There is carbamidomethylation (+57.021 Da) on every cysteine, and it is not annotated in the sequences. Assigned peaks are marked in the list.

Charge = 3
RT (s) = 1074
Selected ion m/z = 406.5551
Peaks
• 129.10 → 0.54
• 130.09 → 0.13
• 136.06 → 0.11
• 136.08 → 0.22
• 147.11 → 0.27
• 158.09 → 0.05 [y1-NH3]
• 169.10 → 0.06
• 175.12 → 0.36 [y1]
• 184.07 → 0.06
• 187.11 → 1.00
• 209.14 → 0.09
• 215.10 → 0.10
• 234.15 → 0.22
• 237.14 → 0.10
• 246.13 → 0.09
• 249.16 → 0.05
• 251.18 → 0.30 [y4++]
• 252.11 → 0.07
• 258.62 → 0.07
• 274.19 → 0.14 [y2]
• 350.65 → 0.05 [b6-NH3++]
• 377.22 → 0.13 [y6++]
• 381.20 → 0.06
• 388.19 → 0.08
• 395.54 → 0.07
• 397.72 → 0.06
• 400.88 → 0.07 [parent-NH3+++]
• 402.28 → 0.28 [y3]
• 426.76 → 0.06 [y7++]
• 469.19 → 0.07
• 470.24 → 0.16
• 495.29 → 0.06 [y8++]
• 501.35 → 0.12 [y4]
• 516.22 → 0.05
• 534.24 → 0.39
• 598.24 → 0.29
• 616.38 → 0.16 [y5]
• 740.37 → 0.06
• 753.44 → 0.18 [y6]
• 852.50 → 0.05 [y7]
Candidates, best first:
1. NNHVHDVKVR 0.99
Chemical formula: C51H84N20O15
Calculated monoisotopic mass: 1216.6425 Da
Precursor error: +0.8 ppm
Bonds covered: 8 of 9
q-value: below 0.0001
Residues whose order the peaks leave open: none

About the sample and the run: In terms of species, the sample is from Bombyx mori. Conditions of this sample: material: whole animal; time: pupa, day 3 post-pupation; stage: pupa. Proteins were subjected to digestion with trypsin. Instrument: Orbitrap Exploris 480 (fragmentation by HCD).